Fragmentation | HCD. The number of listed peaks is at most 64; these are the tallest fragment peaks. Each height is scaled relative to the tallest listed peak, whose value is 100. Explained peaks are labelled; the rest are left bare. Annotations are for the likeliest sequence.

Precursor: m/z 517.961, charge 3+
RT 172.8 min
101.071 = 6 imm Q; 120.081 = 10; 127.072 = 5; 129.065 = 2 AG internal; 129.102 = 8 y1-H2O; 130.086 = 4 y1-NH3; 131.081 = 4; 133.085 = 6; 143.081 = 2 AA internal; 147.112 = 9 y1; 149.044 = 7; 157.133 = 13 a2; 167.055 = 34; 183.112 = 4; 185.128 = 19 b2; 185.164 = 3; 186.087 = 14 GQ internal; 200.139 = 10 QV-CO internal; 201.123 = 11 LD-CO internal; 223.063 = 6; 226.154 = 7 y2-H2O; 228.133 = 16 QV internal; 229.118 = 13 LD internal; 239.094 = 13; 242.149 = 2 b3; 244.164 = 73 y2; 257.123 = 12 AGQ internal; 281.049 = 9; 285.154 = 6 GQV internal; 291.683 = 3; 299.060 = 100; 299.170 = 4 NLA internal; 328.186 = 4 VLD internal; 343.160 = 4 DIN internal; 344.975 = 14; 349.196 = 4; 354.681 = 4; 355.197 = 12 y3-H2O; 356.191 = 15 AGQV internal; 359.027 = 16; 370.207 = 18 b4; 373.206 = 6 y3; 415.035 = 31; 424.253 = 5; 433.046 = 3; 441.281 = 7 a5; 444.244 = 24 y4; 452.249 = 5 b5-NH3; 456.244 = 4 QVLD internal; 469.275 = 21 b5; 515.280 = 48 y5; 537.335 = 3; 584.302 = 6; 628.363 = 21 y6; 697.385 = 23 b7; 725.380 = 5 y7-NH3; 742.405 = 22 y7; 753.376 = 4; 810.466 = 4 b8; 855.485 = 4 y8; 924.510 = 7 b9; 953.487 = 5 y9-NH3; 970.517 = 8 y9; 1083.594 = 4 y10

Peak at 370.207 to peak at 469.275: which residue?
Between the peaks lies a gap of 99.068, matching valine (V), for which the residue mass is 99.068.

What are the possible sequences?
IAGQVLDINLAAEPK - 0.99

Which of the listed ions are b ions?
b2, b3, b4, b5, b7, b8 and b9.